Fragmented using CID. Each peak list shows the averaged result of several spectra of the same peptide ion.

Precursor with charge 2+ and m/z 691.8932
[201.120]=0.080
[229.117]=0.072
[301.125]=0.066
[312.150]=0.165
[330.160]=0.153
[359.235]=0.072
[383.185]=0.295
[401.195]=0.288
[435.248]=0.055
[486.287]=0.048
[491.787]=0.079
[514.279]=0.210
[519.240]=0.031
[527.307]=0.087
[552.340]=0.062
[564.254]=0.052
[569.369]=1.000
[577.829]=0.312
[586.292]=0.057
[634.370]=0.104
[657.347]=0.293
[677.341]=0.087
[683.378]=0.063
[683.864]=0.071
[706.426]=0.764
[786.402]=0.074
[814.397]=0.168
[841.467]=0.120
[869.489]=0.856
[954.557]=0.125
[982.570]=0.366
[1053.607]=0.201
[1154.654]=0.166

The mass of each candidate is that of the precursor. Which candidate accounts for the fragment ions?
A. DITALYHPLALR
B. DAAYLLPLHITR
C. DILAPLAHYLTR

Selected: A, DITALYHPLALR. b and y ions matched in the spectrum: 18 for A, 1 for B and 4 for C.

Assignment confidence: 99%
Assigned peaks: 201.120 a2; 229.117 b2; 301.125 YH internal; 312.150 b3-H2O; 330.160 b3; 359.235 y3; 383.185 b4-H2O; 401.195 b4; 435.248 y7++; 486.287 a5; 491.787 y8++; 514.279 b5; 527.307 y9++; 552.340 y5-NH3; 569.369 y5; 577.829 y10++; 634.370 y11++; 677.341 b6; 706.426 y6; 786.402 a7; 814.397 b7; 869.489 y7; 982.570 y8; 1053.607 y9; 1154.654 y10